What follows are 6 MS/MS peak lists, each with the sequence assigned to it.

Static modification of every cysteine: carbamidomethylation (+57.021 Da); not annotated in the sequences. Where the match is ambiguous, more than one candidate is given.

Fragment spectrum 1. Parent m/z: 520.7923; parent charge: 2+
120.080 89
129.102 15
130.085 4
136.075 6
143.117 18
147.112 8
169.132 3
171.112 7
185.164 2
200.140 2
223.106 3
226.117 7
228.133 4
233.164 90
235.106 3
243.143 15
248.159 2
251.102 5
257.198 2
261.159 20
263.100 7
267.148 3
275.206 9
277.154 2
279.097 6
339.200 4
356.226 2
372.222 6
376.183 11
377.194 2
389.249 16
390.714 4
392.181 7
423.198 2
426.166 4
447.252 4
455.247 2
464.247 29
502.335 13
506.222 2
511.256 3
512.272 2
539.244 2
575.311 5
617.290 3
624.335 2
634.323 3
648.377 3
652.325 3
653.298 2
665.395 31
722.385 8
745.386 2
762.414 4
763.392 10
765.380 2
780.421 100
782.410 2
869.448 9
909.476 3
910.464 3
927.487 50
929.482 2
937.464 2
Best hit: LFDYLNKK
Confidence in the match: 99%
Other possibilities: -
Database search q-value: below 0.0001 | Stretches of unproven order: none
Fragment matches: 120.08 is imm(F), 129.10 is y1-H2O+, 130.09 is y1-NH3+, 136.08 is imm(Y), 147.11 is y1+, 200.14 is int LN-CO, 228.13 is int LN, 233.16 is a2+, 235.11 is int FD-CO, 243.14 is int NK, 251.10 is int DY-CO, 257.20 is y2-H2O+, 261.16 is b2+, 263.10 is int FD, 275.21 is y2+, 277.15 is int YL, 279.10 is int DY, 356.23 is int LNK, 372.22 is y3-NH3+, 376.18 is b3+, 389.25 is y3+, 390.71 is y6++, 392.18 is int DYL, 426.17 is int FDY, 455.25 is y7-H2O++, 464.25 is y7++, 502.34 is y4+, 506.22 is int DYLN, 511.26 is a4+, 512.27 is prec-NH3++, 539.24 is b4+, 624.34 is a5+, 634.32 is b5-H2O+, 652.33 is b5+, 665.40 is y5+, 762.41 is y6-H2O+, 763.39 is y6-NH3+, 780.42 is y6+, 909.48 is y7-H2O+, 910.46 is y7-NH3+, 927.49 is y7+

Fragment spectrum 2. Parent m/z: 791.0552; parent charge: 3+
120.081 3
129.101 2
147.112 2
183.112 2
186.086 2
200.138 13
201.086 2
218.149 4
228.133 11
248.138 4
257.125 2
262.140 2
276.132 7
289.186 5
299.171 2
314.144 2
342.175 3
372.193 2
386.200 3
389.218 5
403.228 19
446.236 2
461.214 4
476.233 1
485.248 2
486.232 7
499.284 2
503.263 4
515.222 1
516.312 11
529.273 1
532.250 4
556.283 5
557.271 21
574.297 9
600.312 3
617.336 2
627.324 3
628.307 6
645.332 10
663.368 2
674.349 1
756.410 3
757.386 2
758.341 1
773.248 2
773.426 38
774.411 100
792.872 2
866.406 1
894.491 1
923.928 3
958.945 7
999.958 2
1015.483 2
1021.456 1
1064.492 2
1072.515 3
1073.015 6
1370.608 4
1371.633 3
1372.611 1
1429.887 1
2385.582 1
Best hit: NLNIANFTIGNVDKEHDDVDK
Confidence in the match: 90%
Other possibilities: -
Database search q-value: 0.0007 | Stretches of unproven order: N1-L2, A5-N6, T8-I9, G10-D17, D18-V19
Fragment matches: 120.08 is imm(F), 129.10 is y1-H2O+, 147.11 is y1+, 200.14 is a2+, 228.13 is b2+, 262.14 is y2+, 342.18 is b3+, 476.23 is y4+, 792.87 is y14++, 866.41 is y15++, 958.95 is y17++, 1015.48 is y18++, 1072.52 is y19++, 1073.02 is y19++ M+1, 1370.61 is y12+

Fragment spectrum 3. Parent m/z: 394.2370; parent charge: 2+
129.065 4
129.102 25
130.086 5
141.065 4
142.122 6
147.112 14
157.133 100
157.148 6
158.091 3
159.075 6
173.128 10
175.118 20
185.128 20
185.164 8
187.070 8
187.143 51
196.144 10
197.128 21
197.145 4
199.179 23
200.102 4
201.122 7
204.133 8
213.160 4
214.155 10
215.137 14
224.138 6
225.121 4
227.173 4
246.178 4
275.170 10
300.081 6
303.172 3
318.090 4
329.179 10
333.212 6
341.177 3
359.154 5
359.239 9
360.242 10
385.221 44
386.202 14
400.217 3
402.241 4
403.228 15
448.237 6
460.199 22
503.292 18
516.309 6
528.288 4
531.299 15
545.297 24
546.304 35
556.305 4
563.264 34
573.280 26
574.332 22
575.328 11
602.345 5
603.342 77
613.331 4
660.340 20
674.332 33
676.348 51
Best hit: AISIQAGK
Confidence in the match: 99%
Other possibilities: -
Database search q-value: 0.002 | Stretches of unproven order: A1-I2
Fragment matches: 129.10 is y1-H2O+, 130.09 is y1-NH3+, 147.11 is y1+, 157.13 is a2+, 185.13 is b2+, 204.13 is y2+, 275.17 is y3+, 329.18 is int SIQ, 385.22 is y4-H2O+, 386.20 is y4-NH3+, 400.22 is int SIQA, 403.23 is y4+, 516.31 is y5+, 603.34 is y6+

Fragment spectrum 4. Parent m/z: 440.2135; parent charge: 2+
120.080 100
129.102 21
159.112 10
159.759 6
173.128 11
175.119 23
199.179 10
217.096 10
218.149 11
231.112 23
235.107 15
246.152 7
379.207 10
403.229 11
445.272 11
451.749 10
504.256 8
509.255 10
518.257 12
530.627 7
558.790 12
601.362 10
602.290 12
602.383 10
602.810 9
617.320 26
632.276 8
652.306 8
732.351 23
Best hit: FDVDLDR
Confidence in the match: 99%
Other possibilities: -
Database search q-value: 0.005 | Stretches of unproven order: L5-D6
Fragment matches: 120.08 is imm(F), 175.12 is y1+, 235.11 is a2+, 403.23 is y3+, 518.26 is y4+, 617.32 is y5+, 732.35 is y6+

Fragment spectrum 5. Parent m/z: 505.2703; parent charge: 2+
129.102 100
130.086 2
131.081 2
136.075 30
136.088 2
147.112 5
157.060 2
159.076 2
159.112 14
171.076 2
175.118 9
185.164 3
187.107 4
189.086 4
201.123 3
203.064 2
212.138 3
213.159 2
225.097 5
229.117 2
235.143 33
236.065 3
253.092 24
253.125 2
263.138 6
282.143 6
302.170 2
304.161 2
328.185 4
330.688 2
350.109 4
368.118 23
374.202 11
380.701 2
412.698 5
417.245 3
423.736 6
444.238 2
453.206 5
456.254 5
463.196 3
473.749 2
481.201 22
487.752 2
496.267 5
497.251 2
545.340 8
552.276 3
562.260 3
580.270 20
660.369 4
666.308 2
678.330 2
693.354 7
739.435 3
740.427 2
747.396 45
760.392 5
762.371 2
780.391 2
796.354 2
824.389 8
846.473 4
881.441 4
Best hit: YVSDKIER
Confidence in the match: 99%
Other possibilities: -
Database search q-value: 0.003 | Stretches of unproven order: none
Fragment matches: 136.08 is imm(Y), 175.12 is y1+, 235.14 is a2+, 263.14 is b2+, 304.16 is y2+, 330.69 is y5++, 374.20 is y6++, 417.25 is y3+, 423.74 is y7++, 496.27 is prec-H2O++, 545.34 is y4+, 660.37 is y5+, 747.40 is y6+, 846.47 is y7+

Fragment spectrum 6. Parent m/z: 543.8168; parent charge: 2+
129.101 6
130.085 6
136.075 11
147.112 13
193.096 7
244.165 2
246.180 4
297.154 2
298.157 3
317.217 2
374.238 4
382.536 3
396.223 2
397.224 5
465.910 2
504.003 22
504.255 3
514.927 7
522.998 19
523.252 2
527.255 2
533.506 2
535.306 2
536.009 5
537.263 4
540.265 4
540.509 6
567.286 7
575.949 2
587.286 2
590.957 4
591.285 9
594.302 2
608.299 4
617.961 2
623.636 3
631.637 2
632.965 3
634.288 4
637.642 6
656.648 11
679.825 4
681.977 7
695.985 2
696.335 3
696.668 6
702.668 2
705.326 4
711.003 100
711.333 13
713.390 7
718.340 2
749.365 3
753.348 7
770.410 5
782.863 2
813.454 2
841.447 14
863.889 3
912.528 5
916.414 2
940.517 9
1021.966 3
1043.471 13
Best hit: RITQVDGAVK
Confidence in the match: 90%
Other possibilities: -
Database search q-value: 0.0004 | Stretches of unproven order: R1-D6
Fragment matches: 129.10 is y1-H2O+, 130.09 is y1-NH3+, 147.11 is y1+, 246.18 is y2+, 317.22 is y3+, 374.24 is y4+, 535.31 is prec-NH3++, 713.39 is b6+, 770.41 is b7+, 813.45 is a8+, 841.45 is b8+, 940.52 is b9+

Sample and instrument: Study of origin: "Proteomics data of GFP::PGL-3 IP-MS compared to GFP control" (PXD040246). Sample source (organism): Caenorhabditis elegans. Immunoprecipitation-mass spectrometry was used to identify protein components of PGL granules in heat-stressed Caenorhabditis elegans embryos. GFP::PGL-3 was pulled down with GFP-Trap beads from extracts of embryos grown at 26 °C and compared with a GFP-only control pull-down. Sample conditions: material: embryos; treatment: heat stress (26 °C); extract: GFP-Trap immunoprecipitation. Protein cleavage by trypsin. Fragment spectra were generated by HCD and measured on Orbitrap Exploris 480.